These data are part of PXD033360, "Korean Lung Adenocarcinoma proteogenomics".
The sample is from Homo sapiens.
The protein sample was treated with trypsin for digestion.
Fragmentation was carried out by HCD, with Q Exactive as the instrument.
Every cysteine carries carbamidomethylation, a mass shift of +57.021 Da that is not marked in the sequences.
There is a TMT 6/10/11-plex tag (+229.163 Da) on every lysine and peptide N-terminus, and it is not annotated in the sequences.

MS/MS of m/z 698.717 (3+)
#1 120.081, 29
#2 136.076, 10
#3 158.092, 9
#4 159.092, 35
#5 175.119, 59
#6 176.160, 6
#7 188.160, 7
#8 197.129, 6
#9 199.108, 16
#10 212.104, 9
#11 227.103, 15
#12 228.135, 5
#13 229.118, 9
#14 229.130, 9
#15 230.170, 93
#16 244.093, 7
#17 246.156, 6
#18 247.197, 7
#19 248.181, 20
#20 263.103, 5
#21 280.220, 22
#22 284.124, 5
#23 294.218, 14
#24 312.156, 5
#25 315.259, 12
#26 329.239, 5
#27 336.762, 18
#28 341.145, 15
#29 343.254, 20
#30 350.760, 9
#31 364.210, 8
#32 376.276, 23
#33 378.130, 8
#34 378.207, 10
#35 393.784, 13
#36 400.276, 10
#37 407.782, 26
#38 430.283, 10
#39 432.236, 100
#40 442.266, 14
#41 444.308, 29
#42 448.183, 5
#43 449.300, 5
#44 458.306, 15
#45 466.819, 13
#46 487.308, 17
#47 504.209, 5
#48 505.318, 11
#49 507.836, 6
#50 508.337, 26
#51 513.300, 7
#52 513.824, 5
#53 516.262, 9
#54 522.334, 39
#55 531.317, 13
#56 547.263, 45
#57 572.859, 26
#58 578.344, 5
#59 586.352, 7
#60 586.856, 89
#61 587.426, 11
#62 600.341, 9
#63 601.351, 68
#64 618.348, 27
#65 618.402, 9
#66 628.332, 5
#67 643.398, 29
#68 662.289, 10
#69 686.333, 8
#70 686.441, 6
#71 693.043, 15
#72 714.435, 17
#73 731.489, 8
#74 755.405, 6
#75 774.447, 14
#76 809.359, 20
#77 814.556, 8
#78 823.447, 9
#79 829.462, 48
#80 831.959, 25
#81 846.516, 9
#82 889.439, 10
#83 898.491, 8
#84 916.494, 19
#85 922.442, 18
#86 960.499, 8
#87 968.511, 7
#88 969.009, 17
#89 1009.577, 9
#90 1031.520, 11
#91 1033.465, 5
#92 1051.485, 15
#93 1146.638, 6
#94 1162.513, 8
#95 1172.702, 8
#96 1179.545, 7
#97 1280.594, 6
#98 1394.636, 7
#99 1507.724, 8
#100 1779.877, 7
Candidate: KLNTQEIFDDWAR
Probability correct: 99%
Mods: only the fixed ones
Formula: C89[13C]8H150N22[15N]2O27
Calculated mass: 2093.1311 Da
Cleavages seen: 12 of 12
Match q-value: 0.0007
Species: Homo sapiens
Observed mass: 2093.129 Da
Residues whose order the peaks leave open: none
Assigned peaks: {"imm F": 120.081, "y1-NH3": 158.092, "imm W": 159.092, "y1": 175.119, "int. LN": 228.135, "y2-NH3": 229.130, "intact tag": 230.170, "y2": 246.156, "int. FD": 263.103, "b1++": 294.218, "b2++": 350.760, "int. FDD": 378.130, "b3++": 407.782, "y3": 432.236, "b4-H2O++": 449.300, "b4++": 458.306, "b5-NH3++": 513.824, "b5++": 522.334, "y4": 547.263, "b6-NH3++": 578.344, "b6++": 586.856, "b1": 587.426, "b7++": 643.398, "y5": 662.289, "parent-NH3+++": 693.043, "b9++": 774.447, "y6": 809.359, "b3": 814.556, "b10-NH3++": 823.447, "b10++": 831.959, "b11-NH3++": 916.494, "y7": 922.442, "y8-H2O": 1033.465, "y8": 1051.485, "y9-NH3": 1162.513, "b6": 1172.702, "y9": 1179.545, "y10": 1280.594, "y11": 1394.636, "y12": 1507.724}